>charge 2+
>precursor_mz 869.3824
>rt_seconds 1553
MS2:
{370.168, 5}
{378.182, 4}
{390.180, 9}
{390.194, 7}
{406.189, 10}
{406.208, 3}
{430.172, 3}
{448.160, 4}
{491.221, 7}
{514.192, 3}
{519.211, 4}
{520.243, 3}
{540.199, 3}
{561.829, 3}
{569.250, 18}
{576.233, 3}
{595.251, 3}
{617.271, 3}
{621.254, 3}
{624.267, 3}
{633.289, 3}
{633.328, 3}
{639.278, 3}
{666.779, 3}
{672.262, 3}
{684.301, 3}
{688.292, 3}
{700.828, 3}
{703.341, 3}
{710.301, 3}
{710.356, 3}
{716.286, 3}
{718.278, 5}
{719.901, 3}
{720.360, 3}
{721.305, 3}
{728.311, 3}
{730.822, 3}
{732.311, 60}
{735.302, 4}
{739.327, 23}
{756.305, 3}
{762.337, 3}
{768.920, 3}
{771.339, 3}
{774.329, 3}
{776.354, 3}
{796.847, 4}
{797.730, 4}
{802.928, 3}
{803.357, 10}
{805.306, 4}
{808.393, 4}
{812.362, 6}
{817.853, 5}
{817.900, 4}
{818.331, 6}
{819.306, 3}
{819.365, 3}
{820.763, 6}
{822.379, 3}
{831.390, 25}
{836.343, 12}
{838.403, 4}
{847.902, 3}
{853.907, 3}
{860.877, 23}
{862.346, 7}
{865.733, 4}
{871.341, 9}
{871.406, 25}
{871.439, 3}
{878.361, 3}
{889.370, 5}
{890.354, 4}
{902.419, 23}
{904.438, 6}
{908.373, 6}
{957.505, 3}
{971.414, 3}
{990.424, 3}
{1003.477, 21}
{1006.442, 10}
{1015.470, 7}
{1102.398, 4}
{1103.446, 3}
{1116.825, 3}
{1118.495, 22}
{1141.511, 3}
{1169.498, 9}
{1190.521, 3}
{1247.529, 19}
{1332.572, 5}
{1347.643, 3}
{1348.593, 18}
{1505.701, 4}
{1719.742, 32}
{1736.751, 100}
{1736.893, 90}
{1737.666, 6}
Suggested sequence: NFQTEDTAVYYC(cam)AR
Probability correct: 0.99
Modified residues: carbamidomethylation on C12
Formula: C75H108N20O26S
Calculated monoisotopic mass: 1736.7464 Da
Mass error: +2.2 ppm
Share of listed intensity explained: 40%
Annotation: 390.180 is b3, 406.189 is y3, 491.221 is b4, 569.250 is y4, 624.267 is y10++, 718.278 is b6-NH3, 732.311 is y5, 735.302 is b6, 803.357 is y13-H2O++, 812.362 is y13++, 818.331 is b7-H2O, 819.306 is b7-NH3, 831.390 is y6, 836.343 is b7, 860.877 is p-NH3++, 889.370 is b8-H2O, 890.354 is b8-NH3, 902.419 is y7, 1003.477 is y8, 1006.442 is b9, 1118.495 is y9, 1141.511 is a10, 1169.498 is b10, 1247.529 is y10, 1332.572 is b11, 1348.593 is y11

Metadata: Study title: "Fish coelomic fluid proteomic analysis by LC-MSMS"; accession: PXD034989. Recorded for this sample: organism: Oncorhynchus mykiss. Cleaved with trypsin. Mass spectrometer used: timsTOF Pro.